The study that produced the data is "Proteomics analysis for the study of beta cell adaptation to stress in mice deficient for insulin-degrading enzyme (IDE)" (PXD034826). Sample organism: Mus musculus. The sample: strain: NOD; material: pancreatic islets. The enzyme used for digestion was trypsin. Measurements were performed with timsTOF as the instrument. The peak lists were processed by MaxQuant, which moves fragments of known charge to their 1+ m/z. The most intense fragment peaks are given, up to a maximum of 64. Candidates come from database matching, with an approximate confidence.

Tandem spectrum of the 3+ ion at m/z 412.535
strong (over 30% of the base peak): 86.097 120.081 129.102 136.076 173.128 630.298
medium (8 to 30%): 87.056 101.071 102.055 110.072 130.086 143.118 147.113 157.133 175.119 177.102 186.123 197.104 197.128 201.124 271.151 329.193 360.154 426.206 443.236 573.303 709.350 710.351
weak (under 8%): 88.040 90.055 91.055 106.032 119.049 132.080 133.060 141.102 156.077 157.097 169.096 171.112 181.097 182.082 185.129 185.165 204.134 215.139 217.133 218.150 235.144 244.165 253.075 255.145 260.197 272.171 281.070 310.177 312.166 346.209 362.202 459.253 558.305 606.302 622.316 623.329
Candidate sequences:
  (+57.02)-GRPFDYNGPR | 55%
  anything else | 45%
Neutral mass: 1234.583 Da
Ion assignments:
m/z 87.056: a1
m/z 88.040: D immonium
m/z 120.081: F immonium
m/z 136.076: Y immonium
m/z 175.119: y1
m/z 255.145: y2-NH3
m/z 271.151: b2
m/z 272.171: y2
m/z 312.166: y3-NH3
m/z 329.193: y3
m/z 360.154: internal-PFD
m/z 426.206: y4-NH3
m/z 443.236: y4
m/z 606.302: y5
m/z 630.298: b5